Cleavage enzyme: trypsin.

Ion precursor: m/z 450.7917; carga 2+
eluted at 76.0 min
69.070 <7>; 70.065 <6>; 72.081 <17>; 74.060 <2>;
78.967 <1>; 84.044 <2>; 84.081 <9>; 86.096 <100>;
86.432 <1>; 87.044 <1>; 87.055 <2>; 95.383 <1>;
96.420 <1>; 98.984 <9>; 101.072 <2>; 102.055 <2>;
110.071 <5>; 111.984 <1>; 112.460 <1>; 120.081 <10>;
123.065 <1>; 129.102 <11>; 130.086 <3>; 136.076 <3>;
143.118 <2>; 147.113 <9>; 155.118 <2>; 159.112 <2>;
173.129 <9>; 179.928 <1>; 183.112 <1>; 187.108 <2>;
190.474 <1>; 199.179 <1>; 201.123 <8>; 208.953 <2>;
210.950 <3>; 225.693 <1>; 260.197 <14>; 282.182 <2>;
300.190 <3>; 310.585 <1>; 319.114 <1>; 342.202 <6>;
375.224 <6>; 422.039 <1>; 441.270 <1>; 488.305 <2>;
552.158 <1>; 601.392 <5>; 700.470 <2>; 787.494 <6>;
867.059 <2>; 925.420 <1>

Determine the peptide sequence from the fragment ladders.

Precursor m/z = 450.7917, charge = 2+, neutral mass = 899.569 Da.

y ions: C-terminus first, starting mass water plus a proton (19.018):
y1 147.113: +128.095 = K
y2 260.197: +113.084 = L/I
y3 375.224: +115.027 = D
y4 488.305: +113.081 = L/I
y5 601.392: +113.087 = L/I
y7 787.494: +186.102 = a gap that may be S + V (this step gives no order)
MH+ exceeds the last y ion by 113.08, corresponding to L/I

b series from the N-terminal end, starting value H+ (1.007):
b2 201.123: +200.116 = a gap that may be L/I + S, or T + V (this step gives no order)
b3 300.190: +99.067 = V

Given the precursor mass, the b ion at 201.123 and the y ion at 787.494 break bonds that are 87.03 apart: S

The spectrum matches ISVLIDIK, whose calculated mass is 899.569 Da. The ladders do not distinguish L from I.

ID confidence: very high
Marked peaks: 86.10 imm(L/I) | 72.08 imm(V) | 260.20 y2+ | 129.10 y1-H2O+ | 173.13 a2+ | 84.08 imm(K-NH3) | 147.11 y1+ | 201.12 b2+ | 787.49 y7+ | 375.22 y3+ | 342.20 int(LID) | 601.39 y5+ | 130.09 y1-NH3+ | 300.19 b3+ | 488.31 y4+ | 159.11 int(SV-CO) | 282.18 b3-H2O+ | 187.11 int(SV) | 441.27 int(VLID) | 183.11 b2-H2O+